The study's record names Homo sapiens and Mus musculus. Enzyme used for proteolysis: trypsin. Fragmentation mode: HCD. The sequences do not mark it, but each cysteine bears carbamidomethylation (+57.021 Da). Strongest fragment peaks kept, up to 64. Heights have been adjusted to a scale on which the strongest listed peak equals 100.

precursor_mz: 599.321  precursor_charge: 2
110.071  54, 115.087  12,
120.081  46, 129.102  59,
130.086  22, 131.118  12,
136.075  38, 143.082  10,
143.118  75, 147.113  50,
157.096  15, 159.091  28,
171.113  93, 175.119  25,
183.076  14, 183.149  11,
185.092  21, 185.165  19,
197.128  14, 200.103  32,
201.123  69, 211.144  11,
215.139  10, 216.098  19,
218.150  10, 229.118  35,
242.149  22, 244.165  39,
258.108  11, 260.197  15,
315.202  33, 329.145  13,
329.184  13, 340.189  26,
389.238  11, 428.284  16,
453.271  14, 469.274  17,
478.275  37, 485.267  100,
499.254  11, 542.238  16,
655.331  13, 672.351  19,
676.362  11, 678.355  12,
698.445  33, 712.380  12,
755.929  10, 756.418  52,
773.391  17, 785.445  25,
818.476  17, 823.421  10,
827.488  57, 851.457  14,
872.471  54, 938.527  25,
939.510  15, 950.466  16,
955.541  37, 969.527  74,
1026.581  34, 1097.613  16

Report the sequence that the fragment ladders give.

The neutral mass calculated from the precursor m/z 599.321 and charge 2+ is 1196.627 Da.

Take water plus a proton (19.018) as the start and read the y series from the C-terminus:
y1 147.113: +128.095 = K
y2 218.150: +71.037 = A
y3 315.202: +97.052 = P
y4 428.284: +113.082 = L/I
y6 672.351: +244.067 = a gap, perhaps D + E
y7 785.445: +113.094 = L/I
y8 872.471: +87.026 = S
y9 969.527: +97.056 = P
Mass difference, last y ion to MH+: 228.11 = a gap, perhaps D + L/I, or E + V, or M + P

Start at 1.007 (a proton) and follow the b series from the N-terminus:
b2 229.118: +228.111 = a gap, perhaps D + L/I, or E + V, or M + P
b? 655.331: +426.213 = an open gap

Joining the ladders at b 655.331 and y 672.351: 129.04 = E
Joining the ladders at b 655.331 and y 428.284: 115.03 = D

What the steps support is [228.111]PSLEDLPAK; they leave the rest open. L stands for leucine or isoleucine, which have the same mass.

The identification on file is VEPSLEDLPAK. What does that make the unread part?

VE accounts for the 228.111 gap (calc. 228.111).
Its calculated mass is 1196.629 Da, and the precursor gives 1196.627.

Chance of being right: 99%
Fragment assignments: 485.27 y9^2; 969.53 y9; 201.12 a2; 129.10 y1-H2O; 872.47 y8; 147.11 y1; 229.12 b2; 315.20 y3; 785.45 y7; 130.09 y1-NH3; 672.35 y6; 428.28 y4; 655.33 b6; 218.15 y2
Likely interfering peptide: VAAQEVPIEIK/2 at m/z 598.84, with 171.11 b2; 242.15 b3; 260.20 y2; 389.24 y3; 499.25 b5; 698.45 y6; 827.49 y7; 955.54 y8; 1026.58 y9; 1097.61 y10